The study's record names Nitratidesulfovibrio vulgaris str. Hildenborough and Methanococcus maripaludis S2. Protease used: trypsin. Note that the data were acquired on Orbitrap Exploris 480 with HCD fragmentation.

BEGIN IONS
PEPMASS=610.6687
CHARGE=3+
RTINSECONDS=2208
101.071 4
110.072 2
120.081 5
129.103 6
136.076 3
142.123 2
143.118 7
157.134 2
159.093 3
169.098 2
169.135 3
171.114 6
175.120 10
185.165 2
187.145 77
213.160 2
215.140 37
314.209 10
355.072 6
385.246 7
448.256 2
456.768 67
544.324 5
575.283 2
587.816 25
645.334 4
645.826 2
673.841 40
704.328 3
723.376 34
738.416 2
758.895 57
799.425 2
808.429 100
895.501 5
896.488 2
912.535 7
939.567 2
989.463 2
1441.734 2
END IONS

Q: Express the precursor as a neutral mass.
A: It comes to 1828.984 Da, via (m/z − 1.00728) × 3.

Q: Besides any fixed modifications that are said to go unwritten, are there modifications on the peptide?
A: Negative.

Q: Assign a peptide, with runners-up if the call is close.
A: TIVAVGDFDPERLIER, secure

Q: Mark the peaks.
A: 120.081 [immonium F]; 143.118 [internal VA-CO]; 171.114 [internal VA]; 175.120 [y1+]; 185.165 [internal IV-CO]; 187.145 [a2+]; 213.160 [internal IV]; 215.140 [b2+]; 314.209 [b3+]; 385.246 [b4+]; 448.256 [y7-NH3++]; 456.768 [y7++]; 587.816 [y9++]; 645.334 [y10++]; 673.841 [y11++]; 723.376 [y12++]; 738.416 [internal PERLIE]; 758.895 [y13++]; 799.425 [y14-H2O++]; 808.429 [y14++]; 895.501 [y7-NH3+]; 912.535 [y7+]

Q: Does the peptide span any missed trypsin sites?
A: It contains 1, located after R12.

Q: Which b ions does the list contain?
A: b2, b3 and b4.

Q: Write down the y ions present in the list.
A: y1, y7, y9, y10, y11, y12, y13 and y14.

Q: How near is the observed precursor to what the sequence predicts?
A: The error is +8.7 ppm relative to the theoretical m/z of 610.6634.